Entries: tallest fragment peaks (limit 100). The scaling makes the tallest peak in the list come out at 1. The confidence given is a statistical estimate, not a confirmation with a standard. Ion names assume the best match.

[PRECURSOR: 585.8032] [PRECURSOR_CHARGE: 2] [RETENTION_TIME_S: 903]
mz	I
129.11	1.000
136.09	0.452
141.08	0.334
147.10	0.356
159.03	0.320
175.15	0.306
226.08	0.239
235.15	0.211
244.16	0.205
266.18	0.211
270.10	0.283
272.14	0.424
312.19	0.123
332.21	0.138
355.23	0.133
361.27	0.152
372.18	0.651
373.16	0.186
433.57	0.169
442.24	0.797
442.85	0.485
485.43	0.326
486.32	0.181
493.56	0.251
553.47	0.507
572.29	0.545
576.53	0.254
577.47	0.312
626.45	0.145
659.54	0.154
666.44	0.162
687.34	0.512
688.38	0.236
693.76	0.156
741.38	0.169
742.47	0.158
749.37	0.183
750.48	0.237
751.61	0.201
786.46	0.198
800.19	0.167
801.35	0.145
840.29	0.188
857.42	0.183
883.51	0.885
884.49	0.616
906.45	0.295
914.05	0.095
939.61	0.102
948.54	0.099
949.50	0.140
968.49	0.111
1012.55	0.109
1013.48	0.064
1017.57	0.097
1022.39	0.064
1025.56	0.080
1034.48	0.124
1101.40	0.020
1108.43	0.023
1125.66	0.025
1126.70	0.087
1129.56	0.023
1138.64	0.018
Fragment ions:
| m/z | ion |
|---|---|
| 147.10 | y1 |
| 372.18 | y3 |
| 485.43 | y4 |
| 572.29 | y5 |
| 687.34 | y6 |
| 786.46 | y7 |
| 883.51 | y8 |
| 442.24 | y8²⁺ |
| 1012.55 | y9 |
| 159.03 | b2 |
| 129.11 | y1-H2O |
| 355.23 | y3-NH3 |
| 141.08 | b2-H2O |
| 270.10 | b3-H2O |
| 373.16 | y3 13C |
| 688.38 | y6 13C |
| 884.49 | y8 13C |
| 1013.48 | y9 13C |
Top candidate: ASEPVDSLPQK
Estimated confidence: 98%
Alternative assignments: none
Modified residues: none
Formula: C50H83N13O19
Calculated mass: 1169.5928 Da
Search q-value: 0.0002
Protein: Protein Shroom4 (Shroom4, Q1W617)
Location: 298-308
Precursor neutral mass: 1169.592 Da

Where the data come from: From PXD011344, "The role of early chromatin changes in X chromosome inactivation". Biological source: Mus musculus. The sample: strain: TX1072 female embryonic stem cell line or derived clone; material: embryonic stem cell nuclear extract; extract: anti-FLAG immunoprecipitation, on-bead digest. The protein sample was treated with trypsin for digestion. Acquisition details: instrument Orbitrap Fusion, fragmentation HCD. The fragment scans are low resolution (about ±0.5 m/z).